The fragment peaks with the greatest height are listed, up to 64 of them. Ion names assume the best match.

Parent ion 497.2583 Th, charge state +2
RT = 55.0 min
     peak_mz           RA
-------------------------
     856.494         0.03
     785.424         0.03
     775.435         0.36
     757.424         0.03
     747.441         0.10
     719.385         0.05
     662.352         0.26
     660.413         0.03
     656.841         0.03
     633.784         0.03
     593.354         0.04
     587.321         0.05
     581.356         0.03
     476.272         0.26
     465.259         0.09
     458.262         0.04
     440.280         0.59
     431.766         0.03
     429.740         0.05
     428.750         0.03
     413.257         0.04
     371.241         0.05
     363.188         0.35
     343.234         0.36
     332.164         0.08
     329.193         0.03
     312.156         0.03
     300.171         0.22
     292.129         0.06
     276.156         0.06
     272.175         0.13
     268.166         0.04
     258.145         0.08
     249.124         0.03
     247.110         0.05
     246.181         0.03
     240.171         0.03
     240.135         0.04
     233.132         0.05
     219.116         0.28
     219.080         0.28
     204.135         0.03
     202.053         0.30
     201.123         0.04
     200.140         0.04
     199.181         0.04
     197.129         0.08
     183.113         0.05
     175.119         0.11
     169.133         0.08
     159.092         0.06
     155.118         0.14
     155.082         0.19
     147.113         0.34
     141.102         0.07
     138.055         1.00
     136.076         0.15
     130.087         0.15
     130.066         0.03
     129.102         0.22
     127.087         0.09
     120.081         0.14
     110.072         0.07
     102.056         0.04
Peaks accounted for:
- y1+ +K, 147.113
- y2+ +E, 276.156
- y3+ +S, 363.188
- y4+ +L, 476.272
- y5+ +W, 662.352
- y6+ +L, 775.435
- b2+ +AM(+15.99), 219.080
- b3+ +L, 332.164
- y1-H2O+, 129.102
- y1-NH3+, 130.087
- y2-H2O+, 258.145
- y4-H2O+, 458.262
- y6-H2O+, 757.424
- b2-CH4SO+, 155.082
- b3-CH4SO+, 268.166
- precursor-CH4SO++, 465.259
- internal LWL, 413.257
- Imm-E, 102.056
- Imm-W, 159.092
ID: AM(+15.99)LWLSEK (almost certain, 99%)
Chemical formula: C45H72N10O13S
Calculated monoisotopic mass: 992.5001 Da
Bond coverage: 6 of 7
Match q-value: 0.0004
Precursor neutral mass: 992.502 Da

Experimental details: Species: Homo sapiens. The sample: strain: VCaP; material: prostate cancer cell line. The peptides result from digestion with trypsin. Tandem mass spectra were obtained on Q Exactive Plus by means of HCD fragmentation.